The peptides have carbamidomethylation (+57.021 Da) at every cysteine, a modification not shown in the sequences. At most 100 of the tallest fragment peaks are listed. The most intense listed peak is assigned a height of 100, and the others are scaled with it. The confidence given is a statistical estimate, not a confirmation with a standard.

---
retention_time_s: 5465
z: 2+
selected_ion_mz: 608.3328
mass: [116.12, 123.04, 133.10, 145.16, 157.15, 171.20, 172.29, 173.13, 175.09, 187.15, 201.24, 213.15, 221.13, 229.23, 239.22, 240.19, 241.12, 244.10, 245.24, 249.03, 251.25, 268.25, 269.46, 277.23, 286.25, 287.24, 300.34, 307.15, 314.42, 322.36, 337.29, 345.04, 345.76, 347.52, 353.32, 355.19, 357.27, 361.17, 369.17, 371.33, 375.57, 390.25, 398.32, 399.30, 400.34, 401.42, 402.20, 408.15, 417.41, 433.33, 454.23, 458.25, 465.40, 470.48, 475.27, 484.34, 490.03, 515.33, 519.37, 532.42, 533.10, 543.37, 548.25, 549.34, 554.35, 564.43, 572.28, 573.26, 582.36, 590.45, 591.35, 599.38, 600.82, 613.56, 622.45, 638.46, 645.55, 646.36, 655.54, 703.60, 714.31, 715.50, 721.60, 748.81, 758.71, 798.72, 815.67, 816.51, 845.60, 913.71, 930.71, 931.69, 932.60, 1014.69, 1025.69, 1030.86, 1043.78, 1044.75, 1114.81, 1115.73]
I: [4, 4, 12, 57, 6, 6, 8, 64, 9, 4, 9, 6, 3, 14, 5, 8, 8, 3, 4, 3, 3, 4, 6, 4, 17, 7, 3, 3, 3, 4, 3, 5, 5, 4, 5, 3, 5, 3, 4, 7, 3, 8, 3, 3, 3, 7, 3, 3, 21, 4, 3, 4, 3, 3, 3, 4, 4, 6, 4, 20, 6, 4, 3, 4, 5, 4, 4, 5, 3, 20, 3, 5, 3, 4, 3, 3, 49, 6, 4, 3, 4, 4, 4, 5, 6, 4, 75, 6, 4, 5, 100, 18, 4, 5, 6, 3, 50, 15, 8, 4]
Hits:
#1 TALDGLLDIER, high, 99%
Modified residues: none; Monoisotopic mass: 1214.6507 Da; Explained intensity: 58%; Bonds covered: 8 of 10; Species: Deinococcus radiodurans; Precursor neutral mass: 1214.651 Da
Identified fragments: y3 +IER (417.41); y4 +D (532.42); y5 +L (645.55); y6 +L (758.71); y7 +G (815.67); y8 +D (930.71); y9 +L (1043.78); y10 +A (1114.81); b2 +TA (173.13); b4 +LD (401.42); y9-H2O (1025.69); b3-H2O (268.25); a2 (145.16); b3 or y2-H2O (286.25); y5 M+1 (646.36); y7 M+1 (816.51); y8 M+1 (931.69); y9 M+1 (1044.75); y10 M+1 (1115.73)

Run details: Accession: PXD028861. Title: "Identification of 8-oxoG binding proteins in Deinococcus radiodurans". Origin (species): Deinococcus radiodurans R1 = ATCC 13939 = DSM 20539. Sample details: strain: R1 (ATCC 13939); material: whole-cell lysate; genotype: wild type; treatment: 8-oxoG-modified RNA bait; medium: TGY; time: harvested at OD600 0.8; extract: RNA affinity pull-down eluate. The peptides come from proteins digested with trypsin. MS/MS fragmentation: HCD. The fragment scans are low resolution (about ±0.5 m/z).